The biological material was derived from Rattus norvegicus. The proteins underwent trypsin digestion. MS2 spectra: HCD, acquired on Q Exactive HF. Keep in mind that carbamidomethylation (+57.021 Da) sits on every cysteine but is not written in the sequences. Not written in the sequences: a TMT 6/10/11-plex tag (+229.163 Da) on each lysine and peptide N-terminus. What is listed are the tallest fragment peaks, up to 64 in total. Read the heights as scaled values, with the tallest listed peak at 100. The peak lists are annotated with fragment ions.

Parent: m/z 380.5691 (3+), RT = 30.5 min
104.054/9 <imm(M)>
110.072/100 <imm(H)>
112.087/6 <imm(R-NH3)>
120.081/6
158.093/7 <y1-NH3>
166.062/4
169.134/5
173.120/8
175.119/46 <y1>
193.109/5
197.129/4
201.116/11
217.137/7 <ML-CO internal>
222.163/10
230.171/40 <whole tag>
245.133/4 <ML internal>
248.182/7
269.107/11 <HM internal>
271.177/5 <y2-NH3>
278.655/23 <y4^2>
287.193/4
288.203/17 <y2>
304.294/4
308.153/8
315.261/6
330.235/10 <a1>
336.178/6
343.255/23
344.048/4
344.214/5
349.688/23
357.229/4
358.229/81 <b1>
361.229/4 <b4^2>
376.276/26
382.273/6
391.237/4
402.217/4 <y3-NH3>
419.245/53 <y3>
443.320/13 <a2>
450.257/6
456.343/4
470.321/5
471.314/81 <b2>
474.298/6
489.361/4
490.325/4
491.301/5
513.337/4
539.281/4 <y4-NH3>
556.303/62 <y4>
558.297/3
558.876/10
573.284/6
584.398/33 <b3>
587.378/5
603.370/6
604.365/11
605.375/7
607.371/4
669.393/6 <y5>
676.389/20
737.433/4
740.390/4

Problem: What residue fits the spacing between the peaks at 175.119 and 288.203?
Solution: The two peaks differ by 113.084; this matches leucine or isoleucine (L/I), residue mass 113.084.

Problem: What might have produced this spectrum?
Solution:
1. QIIHMLR	0.99

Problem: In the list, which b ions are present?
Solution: b1, b2, b3 and b4.